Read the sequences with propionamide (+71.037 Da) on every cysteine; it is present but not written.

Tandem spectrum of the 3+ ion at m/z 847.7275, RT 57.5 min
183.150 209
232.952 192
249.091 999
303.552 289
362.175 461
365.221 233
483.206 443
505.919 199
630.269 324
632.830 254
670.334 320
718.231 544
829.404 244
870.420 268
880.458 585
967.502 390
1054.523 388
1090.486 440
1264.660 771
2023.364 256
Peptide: TM(ox)LPEDCSDPTPLSSPLSGVHDR
Estimated probability: 90%
PTMs: oxidation on M2
Formula: C105H169N29O40S2
Precursor mass error: +3.3 ppm
Explained intensity: 66%
Protein's organism: Bos taurus
Observed mass: 2540.161 Da
Order not shown by the fragments: T1-M2, P4-T11, P12-L13, P16-L17, S18-R23
What each peak is:
- 670.334: y(6)+
- 880.458: y(8)+
- 967.502: y(9)+
- 1054.523: y(10)+
- 1264.660: y(12)+
- 632.830: y(12)++
- 1090.486: y(20)++
- 249.091: b(2)+
- 362.175: b(3)+
- 718.231: internal PEDCSD

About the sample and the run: Taxonomy: Bos taurus. Conditions of this sample: strain: German Holstein; material: kidney cortex and medulla; medium: total mixed ration, 15% crude protein. The digest was prepared with trypsin. Mass spectrometer: Q Exactive HF.